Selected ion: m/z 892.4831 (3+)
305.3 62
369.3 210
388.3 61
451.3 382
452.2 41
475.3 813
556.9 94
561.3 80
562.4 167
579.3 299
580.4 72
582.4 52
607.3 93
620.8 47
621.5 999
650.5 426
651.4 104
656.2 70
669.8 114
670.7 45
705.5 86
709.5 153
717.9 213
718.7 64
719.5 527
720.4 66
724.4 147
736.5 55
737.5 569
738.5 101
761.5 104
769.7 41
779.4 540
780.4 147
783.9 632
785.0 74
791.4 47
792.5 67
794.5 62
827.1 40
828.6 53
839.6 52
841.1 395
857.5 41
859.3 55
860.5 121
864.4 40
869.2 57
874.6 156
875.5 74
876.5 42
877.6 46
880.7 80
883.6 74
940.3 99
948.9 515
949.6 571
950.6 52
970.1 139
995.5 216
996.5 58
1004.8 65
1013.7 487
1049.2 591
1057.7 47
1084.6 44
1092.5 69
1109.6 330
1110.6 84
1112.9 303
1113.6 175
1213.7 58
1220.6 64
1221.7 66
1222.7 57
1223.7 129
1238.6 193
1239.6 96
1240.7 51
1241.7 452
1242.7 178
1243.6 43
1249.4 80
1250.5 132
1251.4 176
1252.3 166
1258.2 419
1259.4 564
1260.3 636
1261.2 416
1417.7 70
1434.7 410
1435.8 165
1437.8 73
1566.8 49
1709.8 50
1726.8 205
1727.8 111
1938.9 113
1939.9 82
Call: (tmtpro)-K(tmtpro)PDYEPVENTDEAQK(tmtpro)
How sure: 99%
PTMs: a TMTpro tag on the N-terminus, a TMTpro tag on K1 and a TMTpro tag on K15
Theoretical neutral mass: 2674.4272 Da
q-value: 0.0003
Organism: Homo sapiens
Precursor neutral mass: 2674.427 Da
Explained peaks: 621.5 is b5++; 475.3 is b3++; 783.9 is b8++; 1049.2 is b13++; 949.6 is b3; 737.5 is b1; 779.4 is y4; 719.5 is b7++; 948.9 is b11++; 1013.7 is b12++; 1241.7 is b5; 650.5 is y3; 1434.7 is y10; 841.1 is b9++; 451.3 is y1; 1109.6 is y7; 1112.9 is b14++; 579.3 is y2; 995.5 is y6; 717.9 is y10++; 369.3 is b1++; 1726.8 is y12; 1238.6 is y8; 1242.7 is b5 isotope; 562.4 is y2-NH3; 1435.8 is y10 isotope; 709.5 is a1; 780.4 is y4 isotope; 970.1 is y14++; 1223.7 is b5-H2O; 669.8 is y9++ or b6++; 1938.9 is y14; 1727.8 is y12 isotope; 761.5 is y4-H2O; 651.4 is y3 isotope; 738.5 is b1 isotope; 1239.6 is y8 isotope; 556.9 is b4++; 1110.6 is y7 isotope; 1939.9 is y14 isotope; 561.3 is y2-H2O; 1437.8 is b7; 580.4 is y2 isotope; 1417.7 is y10-NH3; 1092.5 is y7-NH3; 1220.6 is y8-H2O; 996.5 is y6 isotope; 1213.7 is a5; 950.6 is b3 isotope; 1709.8 is y12-NH3; 1566.8 is b8; 1084.6 is a4; 452.2 is y1 isotope; 864.4 is y12++

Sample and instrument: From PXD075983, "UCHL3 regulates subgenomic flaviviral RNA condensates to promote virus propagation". The sample derives from Homo sapiens. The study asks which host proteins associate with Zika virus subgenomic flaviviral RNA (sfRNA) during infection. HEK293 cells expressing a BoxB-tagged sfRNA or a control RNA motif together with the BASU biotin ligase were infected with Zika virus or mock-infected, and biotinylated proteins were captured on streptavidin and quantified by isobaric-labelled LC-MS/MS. Experimental condition: strain: HEK293; material: streptavidin pulldown of cell lysate; extract: biotinylated proteins (BASU proximity labelling, streptavidin enrichment); mixed conditions: ZIKV sfRNA-BoxB or control RNA motif, Zika virus or mock infection. The proteins underwent trypsin digestion. How were the spectra acquired? On Q Exactive HF, using CID. Fragments were measured at unit resolution, so match them within 0.5 m/z.